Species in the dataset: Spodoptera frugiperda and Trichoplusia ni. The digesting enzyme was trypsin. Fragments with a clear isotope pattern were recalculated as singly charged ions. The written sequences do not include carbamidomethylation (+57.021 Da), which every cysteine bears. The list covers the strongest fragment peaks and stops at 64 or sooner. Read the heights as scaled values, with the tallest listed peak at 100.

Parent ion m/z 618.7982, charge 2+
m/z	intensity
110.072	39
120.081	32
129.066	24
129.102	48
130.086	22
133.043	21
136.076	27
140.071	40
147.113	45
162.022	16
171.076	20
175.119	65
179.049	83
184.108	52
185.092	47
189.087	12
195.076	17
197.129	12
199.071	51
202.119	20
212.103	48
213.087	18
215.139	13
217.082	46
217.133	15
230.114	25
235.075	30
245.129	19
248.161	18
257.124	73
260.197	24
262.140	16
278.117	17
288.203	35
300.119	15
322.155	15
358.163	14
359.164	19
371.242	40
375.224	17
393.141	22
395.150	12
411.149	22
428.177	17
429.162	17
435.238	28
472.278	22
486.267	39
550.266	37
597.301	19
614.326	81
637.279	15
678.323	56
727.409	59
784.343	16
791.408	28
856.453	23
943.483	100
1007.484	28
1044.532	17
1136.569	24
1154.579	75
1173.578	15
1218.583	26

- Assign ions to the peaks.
  y(1) 175.119, a(2) 202.119, b(2)-H2O 212.103, b(2)-NH3 213.087, b(2) 230.114, b(3)-NH3 300.119, y(2) 322.155, y(3)-CH4SO 371.242, b(4)-H2O 428.177, b(4)-NH3 429.162, y(3) 435.238, y(4)-CH4SO 486.267, y(4) 550.266, y(5)-CH4SO 614.326, y(5) 678.323, y(6)-CH4SO 727.409, b(7)-H2O 784.343, y(6) 791.408, y(7)-CH4SO 856.453, y(8)-CH4SO 943.483, y(8) 1007.484, y(9)-CH4SO 1044.532

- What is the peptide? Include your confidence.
  QTSEIQDIM[+15.9949]R
ID confidence: near certain, 99%
Runners-up: nothing close

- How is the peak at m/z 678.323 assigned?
  The ion at m/z 678.323 is y(5), corresponding to the last 5 residues (QDIMR), charge 1+.